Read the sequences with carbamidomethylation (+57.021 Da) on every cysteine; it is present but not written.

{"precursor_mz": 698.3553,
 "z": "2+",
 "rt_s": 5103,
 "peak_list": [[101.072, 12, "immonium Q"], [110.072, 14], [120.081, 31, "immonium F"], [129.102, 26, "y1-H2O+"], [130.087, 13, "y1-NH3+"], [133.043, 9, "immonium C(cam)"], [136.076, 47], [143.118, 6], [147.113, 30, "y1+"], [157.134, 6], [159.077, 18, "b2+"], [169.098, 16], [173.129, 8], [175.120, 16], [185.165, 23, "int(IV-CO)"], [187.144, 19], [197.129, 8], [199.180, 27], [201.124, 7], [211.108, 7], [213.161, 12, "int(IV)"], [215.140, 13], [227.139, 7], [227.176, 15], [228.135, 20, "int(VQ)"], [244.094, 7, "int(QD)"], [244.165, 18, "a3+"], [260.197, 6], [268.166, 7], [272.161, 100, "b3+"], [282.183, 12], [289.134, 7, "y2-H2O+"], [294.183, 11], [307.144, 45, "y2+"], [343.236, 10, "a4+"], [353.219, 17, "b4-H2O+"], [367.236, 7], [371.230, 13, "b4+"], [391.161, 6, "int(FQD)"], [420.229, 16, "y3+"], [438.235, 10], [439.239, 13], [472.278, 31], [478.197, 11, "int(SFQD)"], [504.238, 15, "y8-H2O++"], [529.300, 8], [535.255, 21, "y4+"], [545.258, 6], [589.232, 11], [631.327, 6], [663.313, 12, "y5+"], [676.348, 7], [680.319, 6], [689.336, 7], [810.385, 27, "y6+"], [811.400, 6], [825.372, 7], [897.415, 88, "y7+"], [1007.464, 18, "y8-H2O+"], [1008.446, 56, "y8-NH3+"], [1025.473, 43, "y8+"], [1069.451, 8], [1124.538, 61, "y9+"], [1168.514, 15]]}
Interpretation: TGIVQSFQDICK - 0.99
Chemical formula: C60H98N16O20S
Error: +6.9 ppm
Matched intensity: 66%
Bond coverage: 10 of 11
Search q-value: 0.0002
Measured neutral mass: 1394.696 Da
Order not fixed by the main ion series: T1-G2

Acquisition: Protease for the digest: trypsin. Peptides were fragmented with HCD.